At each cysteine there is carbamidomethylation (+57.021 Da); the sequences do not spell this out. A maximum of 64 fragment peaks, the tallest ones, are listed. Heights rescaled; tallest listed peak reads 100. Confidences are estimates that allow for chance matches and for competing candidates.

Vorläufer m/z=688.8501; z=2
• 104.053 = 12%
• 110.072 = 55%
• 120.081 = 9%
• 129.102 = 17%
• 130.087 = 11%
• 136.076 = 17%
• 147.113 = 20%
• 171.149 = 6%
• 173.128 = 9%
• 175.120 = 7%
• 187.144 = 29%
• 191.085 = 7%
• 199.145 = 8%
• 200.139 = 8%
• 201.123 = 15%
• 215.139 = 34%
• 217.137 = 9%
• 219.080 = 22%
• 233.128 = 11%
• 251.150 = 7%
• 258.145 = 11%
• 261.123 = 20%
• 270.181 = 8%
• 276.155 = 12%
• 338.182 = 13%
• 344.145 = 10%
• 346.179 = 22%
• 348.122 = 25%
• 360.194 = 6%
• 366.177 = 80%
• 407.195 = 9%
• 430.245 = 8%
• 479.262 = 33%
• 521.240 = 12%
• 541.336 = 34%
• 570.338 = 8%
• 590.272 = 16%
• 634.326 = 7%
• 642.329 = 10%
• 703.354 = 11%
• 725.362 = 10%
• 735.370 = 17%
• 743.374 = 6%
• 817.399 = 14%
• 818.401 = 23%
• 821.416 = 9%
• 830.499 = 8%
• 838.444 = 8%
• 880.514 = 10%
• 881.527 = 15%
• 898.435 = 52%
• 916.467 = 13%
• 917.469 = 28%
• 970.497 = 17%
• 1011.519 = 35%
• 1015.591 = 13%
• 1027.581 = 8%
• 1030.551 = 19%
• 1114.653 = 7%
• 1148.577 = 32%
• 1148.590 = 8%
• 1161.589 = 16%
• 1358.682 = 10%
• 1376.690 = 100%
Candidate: [+27.9949]-SLHLYTLNMEK
Confidence in the match: 75%
Alternatives: S[+27.9949]LHLYTLNMEK (prob. 10%)
The doubt is over which residue is modified.
Neutral mass: 1375.686 Da
Fragment assignments for the first candidate: 104.053 [imm. M], 110.072 [imm. H], 129.102 [y1-H2O], 130.087 [y1-NH3], 136.076 [imm. Y], 147.113 [y1], 187.144 [int. TL-CO], 201.123 [a2], 215.139 [int. TL], 251.150 [int. LH], 258.145 [y2-H2O], 276.155 [y2], 338.182 [a3], 366.177 [b3], 407.195 [y3], 479.262 [b4], 521.240 [y4], 634.326 [y5], 642.329 [b5], 725.362 [b6-H2O], 735.370 [y6], 743.374 [b6], 838.444 [b7-H2O], 898.435 [y7], 970.497 [b8], 1011.519 [y8], 1148.577 [y9], 1376.690 [precursor]

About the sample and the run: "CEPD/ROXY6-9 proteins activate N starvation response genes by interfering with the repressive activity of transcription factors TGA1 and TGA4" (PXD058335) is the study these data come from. This sample is of Arabidopsis thaliana origin. Sample conditions: strain: Col-0; material: root; treatment: biotin 150 µM, 1 h; extract: streptavidin pull-down of biotinylated proteins. Digested with trypsin. Measured on Q Exactive HF. Processing: isotope clusters collapsed and converted to charge 1; other peaks left as measured.